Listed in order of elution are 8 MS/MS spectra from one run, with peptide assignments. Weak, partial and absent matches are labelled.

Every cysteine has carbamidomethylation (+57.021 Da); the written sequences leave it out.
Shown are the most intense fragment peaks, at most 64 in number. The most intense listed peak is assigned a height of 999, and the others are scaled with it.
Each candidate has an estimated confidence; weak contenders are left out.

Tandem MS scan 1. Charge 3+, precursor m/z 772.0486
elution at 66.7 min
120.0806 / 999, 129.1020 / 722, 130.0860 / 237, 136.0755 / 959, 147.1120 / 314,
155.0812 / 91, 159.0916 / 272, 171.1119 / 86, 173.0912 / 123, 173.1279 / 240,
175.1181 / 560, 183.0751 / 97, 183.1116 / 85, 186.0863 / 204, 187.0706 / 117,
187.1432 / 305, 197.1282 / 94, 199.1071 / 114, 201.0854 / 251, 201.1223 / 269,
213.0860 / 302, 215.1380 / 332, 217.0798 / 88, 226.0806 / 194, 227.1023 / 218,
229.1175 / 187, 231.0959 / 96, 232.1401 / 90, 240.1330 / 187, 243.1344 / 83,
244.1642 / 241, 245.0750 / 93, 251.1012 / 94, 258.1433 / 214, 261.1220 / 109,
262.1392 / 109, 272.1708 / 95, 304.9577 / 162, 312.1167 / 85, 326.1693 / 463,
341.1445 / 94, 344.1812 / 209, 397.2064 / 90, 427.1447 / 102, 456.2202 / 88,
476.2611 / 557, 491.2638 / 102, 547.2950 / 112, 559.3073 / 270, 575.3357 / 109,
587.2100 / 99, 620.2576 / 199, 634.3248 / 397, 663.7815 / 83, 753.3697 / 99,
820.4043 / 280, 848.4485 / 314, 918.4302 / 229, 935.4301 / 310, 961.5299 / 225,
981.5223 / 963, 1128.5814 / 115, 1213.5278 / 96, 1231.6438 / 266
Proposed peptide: EKHEAQEQGSDILCLSLLDK at M+1 (prob. 0.90)
Matched intensity: 18%
Peak identities:
147.1120 → y1
262.1392 → y2
575.3357 → y5
848.4485 → y7
961.5299 → y8
258.1433 → b2
620.2576 → b11²⁺
129.1020 → y1-H2O
130.0860 → y1-NH3
240.1330 → b2-H2O

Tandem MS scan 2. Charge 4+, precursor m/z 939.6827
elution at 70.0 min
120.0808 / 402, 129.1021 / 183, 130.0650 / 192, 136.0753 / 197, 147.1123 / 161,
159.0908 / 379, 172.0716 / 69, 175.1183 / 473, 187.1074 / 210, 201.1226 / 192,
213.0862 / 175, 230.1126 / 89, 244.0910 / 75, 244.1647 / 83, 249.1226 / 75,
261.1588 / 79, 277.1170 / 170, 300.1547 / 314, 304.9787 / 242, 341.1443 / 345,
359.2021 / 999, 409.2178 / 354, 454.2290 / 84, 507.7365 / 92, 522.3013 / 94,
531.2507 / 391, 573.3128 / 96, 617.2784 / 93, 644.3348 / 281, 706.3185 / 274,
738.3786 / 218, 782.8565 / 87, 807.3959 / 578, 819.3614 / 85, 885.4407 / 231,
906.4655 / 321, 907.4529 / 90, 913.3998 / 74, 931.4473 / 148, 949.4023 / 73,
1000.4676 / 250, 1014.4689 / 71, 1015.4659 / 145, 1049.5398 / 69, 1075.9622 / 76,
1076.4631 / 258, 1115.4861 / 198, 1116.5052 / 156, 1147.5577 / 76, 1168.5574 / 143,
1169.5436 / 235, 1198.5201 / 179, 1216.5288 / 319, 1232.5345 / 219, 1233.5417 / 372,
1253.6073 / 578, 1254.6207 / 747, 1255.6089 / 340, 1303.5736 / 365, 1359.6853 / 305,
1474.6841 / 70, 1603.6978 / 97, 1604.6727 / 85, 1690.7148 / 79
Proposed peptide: ERVDFEHTPDANPEGSDNASINPDQLVYLGDPSR at M+1 (prob. 0.90)
Matched intensity: 39%
Peak identities:
175.1183 → y1
359.2021 → y3
531.2507 → y5
644.3348 → y6
807.3959 → y7
906.4655 → y8
1359.6853 → y12
1014.4689 → b8
507.7365 → b8²⁺
706.3185 → b12²⁺
819.3614 → b14²⁺
1198.5201 → b22²⁺
1075.9622 → b20-H2O²⁺
341.1443 → internal NPE
454.2290 → internal PDQL
120.0808 → Imm-F
136.0753 → Imm-Y
1015.4659 → b8+i
1076.4631 → b20-H2O²⁺+i

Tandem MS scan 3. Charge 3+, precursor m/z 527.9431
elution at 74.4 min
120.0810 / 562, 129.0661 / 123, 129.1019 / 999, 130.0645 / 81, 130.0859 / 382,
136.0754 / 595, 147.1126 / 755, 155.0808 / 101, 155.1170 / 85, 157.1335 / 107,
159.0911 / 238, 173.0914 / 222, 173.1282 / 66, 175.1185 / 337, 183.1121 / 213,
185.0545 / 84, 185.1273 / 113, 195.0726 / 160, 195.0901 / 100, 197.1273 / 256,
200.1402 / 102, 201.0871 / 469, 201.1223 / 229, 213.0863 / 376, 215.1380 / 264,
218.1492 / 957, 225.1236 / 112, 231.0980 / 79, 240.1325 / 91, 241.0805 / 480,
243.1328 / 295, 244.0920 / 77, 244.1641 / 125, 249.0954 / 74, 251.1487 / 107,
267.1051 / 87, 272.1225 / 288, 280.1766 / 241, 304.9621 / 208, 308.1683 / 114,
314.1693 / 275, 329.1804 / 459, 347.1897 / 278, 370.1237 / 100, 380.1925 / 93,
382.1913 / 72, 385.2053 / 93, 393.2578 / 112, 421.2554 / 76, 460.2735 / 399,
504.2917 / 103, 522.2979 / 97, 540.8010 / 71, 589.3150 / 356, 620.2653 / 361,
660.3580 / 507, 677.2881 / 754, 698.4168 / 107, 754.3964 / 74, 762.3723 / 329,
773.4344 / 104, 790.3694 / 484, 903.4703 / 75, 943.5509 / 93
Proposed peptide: EEELHGILAELEAK at M+1 (prob. 0.99)
Matched intensity: 64%
Peak identities:
147.1126 → y1
218.1492 → y2
347.1897 → y3
460.2735 → y4
589.3150 → y5
660.3580 → y6
773.4344 → y7
943.5509 → y9
540.8010 → y10²⁺
129.1019 → y1-H2O
130.0859 → y1-NH3
200.1402 → y2-H2O
201.1223 → y2-NH3
329.1804 → y3-H2O
241.0805 → b2-H2O
370.1237 → b3-H2O
620.2653 → b5-H2O
677.2881 → b6-H2O
790.3694 → b7-H2O
231.0980 → a2
157.1335 → internal LA-CO
173.0914 → internal AE-CO
185.1273 → internal LA
201.0871 → internal AE
215.1380 → internal EL-CO
225.1236 → internal EL-H2O
243.1328 → internal EL
251.1487 → internal LH
308.1683 → internal LHG
314.1693 → internal LAE
380.1925 → internal ELH
421.2554 → internal LHGI

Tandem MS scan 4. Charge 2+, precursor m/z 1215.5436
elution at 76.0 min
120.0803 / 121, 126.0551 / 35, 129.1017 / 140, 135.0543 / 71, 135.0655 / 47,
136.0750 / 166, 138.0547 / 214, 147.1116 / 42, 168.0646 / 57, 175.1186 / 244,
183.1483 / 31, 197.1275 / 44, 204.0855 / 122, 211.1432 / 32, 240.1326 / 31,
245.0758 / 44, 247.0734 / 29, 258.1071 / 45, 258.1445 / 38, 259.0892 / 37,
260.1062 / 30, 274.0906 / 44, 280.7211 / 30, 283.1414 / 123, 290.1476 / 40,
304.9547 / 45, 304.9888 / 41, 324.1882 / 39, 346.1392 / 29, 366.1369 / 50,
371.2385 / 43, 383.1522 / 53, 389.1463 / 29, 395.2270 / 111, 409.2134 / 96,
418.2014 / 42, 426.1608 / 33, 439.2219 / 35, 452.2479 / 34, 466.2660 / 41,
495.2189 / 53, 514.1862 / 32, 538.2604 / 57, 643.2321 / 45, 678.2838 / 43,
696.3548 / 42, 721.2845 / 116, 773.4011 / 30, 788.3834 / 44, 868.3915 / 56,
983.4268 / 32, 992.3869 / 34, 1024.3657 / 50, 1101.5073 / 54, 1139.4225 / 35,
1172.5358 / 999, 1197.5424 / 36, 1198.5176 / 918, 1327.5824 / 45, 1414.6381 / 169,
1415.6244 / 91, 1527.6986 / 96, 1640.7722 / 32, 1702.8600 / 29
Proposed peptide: EGVDMEQ(deam)LLSLGSSDGDEKYEK (prob. 0.55) / EGVDMEQLLSLGSSDGDEKYEK at M+1 (prob. 0.35)
Peak identities, taking the likeliest candidate:
147.1116 → y1
439.2219 → y3
696.3548 → y5
868.3915 → y7
983.4268 → y8
1327.5824 → y12
1414.6381 → y13
1527.6986 → y14
1640.7722 → y15
129.1017 → y1-H2O
383.1522 → b4-H2O
514.1862 → b5-H2O
643.2321 → b6-H2O
258.1445 → a3
136.0750 → Imm-Y

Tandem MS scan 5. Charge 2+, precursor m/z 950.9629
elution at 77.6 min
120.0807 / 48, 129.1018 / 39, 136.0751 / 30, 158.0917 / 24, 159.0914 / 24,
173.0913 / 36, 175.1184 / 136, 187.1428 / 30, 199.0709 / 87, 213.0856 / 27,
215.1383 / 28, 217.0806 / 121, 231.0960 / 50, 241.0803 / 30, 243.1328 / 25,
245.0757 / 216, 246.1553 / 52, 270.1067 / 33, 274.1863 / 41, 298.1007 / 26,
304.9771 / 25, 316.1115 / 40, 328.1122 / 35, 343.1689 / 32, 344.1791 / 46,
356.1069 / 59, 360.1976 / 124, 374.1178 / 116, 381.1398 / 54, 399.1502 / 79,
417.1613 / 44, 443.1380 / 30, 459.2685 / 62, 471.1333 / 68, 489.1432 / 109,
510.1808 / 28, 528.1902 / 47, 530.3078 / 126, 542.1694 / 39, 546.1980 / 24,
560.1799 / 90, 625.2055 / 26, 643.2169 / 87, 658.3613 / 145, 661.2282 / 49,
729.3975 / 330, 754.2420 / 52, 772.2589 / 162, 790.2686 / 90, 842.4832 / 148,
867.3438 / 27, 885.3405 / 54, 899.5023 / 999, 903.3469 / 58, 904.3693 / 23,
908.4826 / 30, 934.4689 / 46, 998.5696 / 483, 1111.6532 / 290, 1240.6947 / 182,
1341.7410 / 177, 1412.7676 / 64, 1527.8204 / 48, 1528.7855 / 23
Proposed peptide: N(deam)EEDATELVGLAQAVNAR (prob. 0.99)
Matched intensity: 84%
Peak identities:
175.1184 → y1
246.1553 → y2
360.1976 → y3
459.2685 → y4
530.3078 → y5
658.3613 → y6
729.3975 → y7
842.4832 → y8
899.5023 → y9
998.5696 → y10
1111.6532 → y11
1240.6947 → y12
1341.7410 → y13
1412.7676 → y14
245.0757 → b2
374.1178 → b3
489.1432 → b4
560.1799 → b5
661.2282 → b6
790.2686 → b7
903.3469 → b8
158.0917 → y1-NH3
343.1689 → y3-NH3
356.1069 → b3-H2O
471.1333 → b4-H2O
542.1694 → b5-H2O
643.2169 → b6-H2O
772.2589 → b7-H2O
885.3405 → b8-H2O
217.0806 → a2
173.0913 → internal AT
213.0856 → internal TE-H2O
215.1383 → internal EL-CO
231.0960 → internal TE
243.1328 → internal EL
298.1007 → internal EDA-H2O
316.1115 → internal EDA
344.1791 → internal TEL
417.1613 → internal EDAT

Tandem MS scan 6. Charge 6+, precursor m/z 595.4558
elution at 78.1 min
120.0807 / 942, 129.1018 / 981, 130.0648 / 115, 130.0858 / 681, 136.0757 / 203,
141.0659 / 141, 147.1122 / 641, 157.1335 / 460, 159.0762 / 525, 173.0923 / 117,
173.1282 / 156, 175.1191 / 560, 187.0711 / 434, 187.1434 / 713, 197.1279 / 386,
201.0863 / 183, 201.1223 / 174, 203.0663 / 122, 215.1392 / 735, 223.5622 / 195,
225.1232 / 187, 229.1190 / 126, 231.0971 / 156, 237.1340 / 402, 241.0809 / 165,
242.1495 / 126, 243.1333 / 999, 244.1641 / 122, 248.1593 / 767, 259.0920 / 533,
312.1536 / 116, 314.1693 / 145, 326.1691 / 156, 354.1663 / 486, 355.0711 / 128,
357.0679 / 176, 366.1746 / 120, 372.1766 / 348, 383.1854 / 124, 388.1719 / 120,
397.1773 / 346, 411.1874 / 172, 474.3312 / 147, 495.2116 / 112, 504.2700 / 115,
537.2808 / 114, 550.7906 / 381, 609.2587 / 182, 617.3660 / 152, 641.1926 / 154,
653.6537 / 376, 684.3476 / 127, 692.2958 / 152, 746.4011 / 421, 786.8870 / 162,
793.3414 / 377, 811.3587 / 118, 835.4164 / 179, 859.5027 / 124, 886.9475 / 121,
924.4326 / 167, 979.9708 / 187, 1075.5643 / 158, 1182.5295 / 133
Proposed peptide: VHEENTTIEELEALGESLGKGDDHKDMDIITK at M+1 (prob. 0.90)
Matched intensity: 42%
Peak identities:
147.1122 → y1
248.1593 → y2
474.3312 → y4
835.4164 → y7
550.7906 → y9²⁺
786.8870 → y14²⁺
886.9475 → y16²⁺
979.9708 → y18²⁺
653.6537 → y18³⁺
237.1340 → b2
366.1746 → b3
495.2116 → b4
609.2587 → b5
811.3587 → b7
924.4326 → b8
1182.5295 → b10
129.1018 → y1-H2O
130.0858 → y1-NH3
692.2958 → b6-H2O
793.3414 → b7-H2O
397.1773 → b7-H2O²⁺
242.1495 → internal ALG
314.1693 → internal LEA
354.1663 → internal IEE-H2O
372.1766 → internal IEE

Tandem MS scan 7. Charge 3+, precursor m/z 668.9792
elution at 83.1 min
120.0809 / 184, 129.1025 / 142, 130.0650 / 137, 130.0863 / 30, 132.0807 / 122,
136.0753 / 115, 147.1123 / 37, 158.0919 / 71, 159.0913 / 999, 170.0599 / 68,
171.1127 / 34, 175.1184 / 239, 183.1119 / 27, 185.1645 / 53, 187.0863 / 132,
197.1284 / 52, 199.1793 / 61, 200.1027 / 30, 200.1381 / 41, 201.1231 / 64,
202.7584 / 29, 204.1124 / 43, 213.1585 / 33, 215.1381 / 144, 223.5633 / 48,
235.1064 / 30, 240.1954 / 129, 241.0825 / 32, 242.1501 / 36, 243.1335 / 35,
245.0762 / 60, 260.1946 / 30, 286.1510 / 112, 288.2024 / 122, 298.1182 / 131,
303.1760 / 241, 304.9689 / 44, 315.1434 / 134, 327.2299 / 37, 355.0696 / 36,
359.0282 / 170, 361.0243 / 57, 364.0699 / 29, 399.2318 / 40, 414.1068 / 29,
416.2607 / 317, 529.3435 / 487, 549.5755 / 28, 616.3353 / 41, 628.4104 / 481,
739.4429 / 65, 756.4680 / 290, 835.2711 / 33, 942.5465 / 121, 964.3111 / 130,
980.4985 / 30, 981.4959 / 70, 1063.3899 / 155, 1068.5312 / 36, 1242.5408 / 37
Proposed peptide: MN(deam)SQEEDEVWQVIIGAR (prob. 0.90)
Matched intensity: 61%
Peak identities:
175.1184 → y1
303.1760 → y3
416.2607 → y4
529.3435 → y5
628.4104 → y6
756.4680 → y7
942.5465 → y8
835.2711 → b7
964.3111 → b8
1063.3899 → b9
158.0919 → y1-NH3
286.1510 → y3-NH3
399.2318 → y4-NH3
739.4429 → y7-NH3
171.1127 → internal IG
185.1645 → internal VI-CO
213.1585 → internal VI
242.1501 → internal IGA
245.0762 → internal ED
315.1434 → internal WQ
159.0913 → Imm-W

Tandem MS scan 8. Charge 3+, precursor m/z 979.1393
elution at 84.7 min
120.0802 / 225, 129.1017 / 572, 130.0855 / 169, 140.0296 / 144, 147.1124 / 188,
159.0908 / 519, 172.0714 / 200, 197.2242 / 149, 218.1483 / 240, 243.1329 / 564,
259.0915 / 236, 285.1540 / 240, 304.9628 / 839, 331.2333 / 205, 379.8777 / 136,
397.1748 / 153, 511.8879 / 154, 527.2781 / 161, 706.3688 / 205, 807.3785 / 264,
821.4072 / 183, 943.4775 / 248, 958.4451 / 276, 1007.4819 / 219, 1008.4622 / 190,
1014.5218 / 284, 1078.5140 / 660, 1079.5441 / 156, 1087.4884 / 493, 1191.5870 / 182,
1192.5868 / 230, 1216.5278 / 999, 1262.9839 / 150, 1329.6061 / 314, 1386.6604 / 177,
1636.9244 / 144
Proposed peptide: KSLQENEEEEIGNLELAWDM(ox)LDLAK at M+2 (prob. 0.99)
Matched intensity: 75%
Peak identities:
147.1124 → y1
218.1483 → y2
331.2333 → y3
706.3688 → y6
821.4072 → y7
1007.4819 → y8
1078.5140 → y9
1191.5870 → y10
958.4451 → b8
1087.4884 → b9
1216.5278 → b10
1329.6061 → b11
1386.6604 → b12
807.3785 → b14²⁺
129.1017 → y1-H2O
130.0855 → y1-NH3
943.4775 → y8-CH4SO
1014.5218 → y9-CH4SO
285.1540 → b5-NH3²⁺
172.0714 → internal GN
243.1329 → internal EI
259.0915 → internal EE
159.0908 → Imm-W
1192.5868 → y10+i

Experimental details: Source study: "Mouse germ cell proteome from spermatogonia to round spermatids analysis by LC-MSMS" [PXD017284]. organism=Mus musculus. Sample details: material: male germ cells; fraction: fraction 1. Enzyme used for proteolysis: trypsin. Which instrument and fragmentation? Q Exactive HF and HCD.